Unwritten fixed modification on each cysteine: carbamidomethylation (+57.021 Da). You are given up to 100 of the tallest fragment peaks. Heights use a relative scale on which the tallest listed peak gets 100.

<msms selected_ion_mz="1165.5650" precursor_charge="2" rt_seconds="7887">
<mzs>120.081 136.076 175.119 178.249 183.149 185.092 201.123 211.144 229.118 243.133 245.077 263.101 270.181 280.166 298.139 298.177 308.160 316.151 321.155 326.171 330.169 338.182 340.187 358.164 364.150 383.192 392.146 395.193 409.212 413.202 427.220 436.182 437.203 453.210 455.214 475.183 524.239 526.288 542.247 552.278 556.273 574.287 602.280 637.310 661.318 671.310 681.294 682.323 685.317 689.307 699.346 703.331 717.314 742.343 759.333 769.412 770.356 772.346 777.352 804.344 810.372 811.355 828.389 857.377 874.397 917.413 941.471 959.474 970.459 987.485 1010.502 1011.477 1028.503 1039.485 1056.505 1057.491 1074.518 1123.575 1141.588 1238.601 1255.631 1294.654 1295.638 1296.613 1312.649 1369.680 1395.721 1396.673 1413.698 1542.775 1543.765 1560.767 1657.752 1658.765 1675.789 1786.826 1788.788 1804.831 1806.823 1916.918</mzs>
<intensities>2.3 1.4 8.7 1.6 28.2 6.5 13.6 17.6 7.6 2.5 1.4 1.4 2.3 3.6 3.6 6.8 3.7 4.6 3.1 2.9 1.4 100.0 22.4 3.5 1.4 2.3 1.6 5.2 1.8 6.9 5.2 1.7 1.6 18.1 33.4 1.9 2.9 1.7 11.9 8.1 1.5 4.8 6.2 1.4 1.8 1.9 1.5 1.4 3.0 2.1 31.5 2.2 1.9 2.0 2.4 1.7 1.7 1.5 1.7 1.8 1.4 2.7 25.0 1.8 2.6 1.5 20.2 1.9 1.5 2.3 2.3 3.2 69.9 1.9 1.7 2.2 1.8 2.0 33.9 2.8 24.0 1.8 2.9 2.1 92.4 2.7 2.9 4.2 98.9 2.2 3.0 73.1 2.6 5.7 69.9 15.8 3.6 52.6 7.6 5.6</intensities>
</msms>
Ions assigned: F immonium at 120.081; Y immonium at 136.076; y1 at 175.119; internal PI-CO at 183.149; internal SP at 185.092; a2 at 201.123; internal PI at 211.144; b2 at 229.118; internal IE at 243.133; internal ED at 245.077; internal DF at 263.101; internal ISP-H2O at 280.166; b3-H2O at 298.139; internal ISP at 298.177; b3 at 316.151; y2-NH3 at 321.155; y2 at 338.182; internal PIE at 340.187; internal IED at 358.164; internal DFT at 364.150; internal EDF at 392.146; b4-H2O at 395.193; b4 at 413.202; internal SPIE at 427.220; y3-NH3 at 436.182; y3 at 453.210; internal PIED at 455.214; b5 at 526.288; y4 at 552.278; internal PIEDF at 602.280; y5-NH3 at 682.323; y5 at 699.346; internal PIEDFT at 703.331; b7 at 770.356; y6-H2O at 810.372; y6-NH3 at 811.355; y6 at 828.389; y7 at 941.471; y8-H2O at 1010.502; y8-NH3 at 1011.477; y8 at 1028.503; b10-H2O at 1057.491; y9-H2O at 1123.575; y9 at 1141.588; y10-NH3 at 1238.601; y10 at 1255.631; y11 at 1312.649; y12-NH3 at 1396.673; y12 at 1413.698; y13 at 1560.767; y14-NH3 at 1658.765; y14 at 1675.789; y15-H2O at 1786.826; y15 at 1804.831
Match: DISPIEDFTGNLSLEFVDYR - confident, 99%
Mass error: +1.7 ppm
Backbone bonds with an ion: 18 of 19
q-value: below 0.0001
Protein: DNA-directed RNA polymerase subunit beta (rpoB, Q932F8)
Protein positions: 51-70
Residues whose order the peaks leave open: D1-I2

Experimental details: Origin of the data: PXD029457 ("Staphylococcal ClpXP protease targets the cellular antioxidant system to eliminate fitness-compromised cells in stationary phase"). Organism(s): Staphylococcus aureus. Proteins were subjected to digestion with trypsin. The data come from Orbitrap Fusion Lumos.